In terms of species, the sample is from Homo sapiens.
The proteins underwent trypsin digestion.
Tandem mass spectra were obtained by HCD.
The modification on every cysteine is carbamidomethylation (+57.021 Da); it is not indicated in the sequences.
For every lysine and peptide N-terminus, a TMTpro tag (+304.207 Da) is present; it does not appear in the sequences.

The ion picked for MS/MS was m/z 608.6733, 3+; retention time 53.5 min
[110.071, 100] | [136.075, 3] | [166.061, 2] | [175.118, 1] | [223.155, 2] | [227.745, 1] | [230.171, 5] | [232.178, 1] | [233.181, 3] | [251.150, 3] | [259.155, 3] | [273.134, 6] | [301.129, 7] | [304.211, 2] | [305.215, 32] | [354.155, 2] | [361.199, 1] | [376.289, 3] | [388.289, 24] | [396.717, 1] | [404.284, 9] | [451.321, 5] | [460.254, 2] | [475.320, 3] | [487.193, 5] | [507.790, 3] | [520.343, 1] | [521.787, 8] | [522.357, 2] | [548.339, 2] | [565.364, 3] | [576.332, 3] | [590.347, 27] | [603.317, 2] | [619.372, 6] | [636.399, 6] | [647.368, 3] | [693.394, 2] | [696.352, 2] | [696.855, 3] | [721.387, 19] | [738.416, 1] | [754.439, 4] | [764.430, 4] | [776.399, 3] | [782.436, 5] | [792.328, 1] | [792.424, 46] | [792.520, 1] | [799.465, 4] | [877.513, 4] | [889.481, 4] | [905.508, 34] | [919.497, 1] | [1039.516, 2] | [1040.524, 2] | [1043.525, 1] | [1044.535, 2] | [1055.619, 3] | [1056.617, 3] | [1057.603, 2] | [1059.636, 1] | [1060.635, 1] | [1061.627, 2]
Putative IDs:
1) VADMALHYAN[Ammonia-loss]K - 45%
Precursor neutral mass: 1822.998 Da
Peak assignments:
110.071: imm. H
792.424: b(5)
905.508: b(6)
305.215: tag ion
590.347: b(3)
721.387: b(4)
404.284: b(1)
521.787: b(7) 2+
301.129: int. HY
619.372: y(3)
273.134: int. HY-CO
782.436: y(4)
451.321: y(1)
764.430: y(4)-H2O
877.513: a(6)
376.289: a(1)
136.075: imm. Y
475.320: b(2)
251.150: int. LH
548.339: y(2)
693.394: a(4)
460.254: y(5) 2+
223.155: int. LH-CO
603.317: b(8) 2+
919.497: y(5)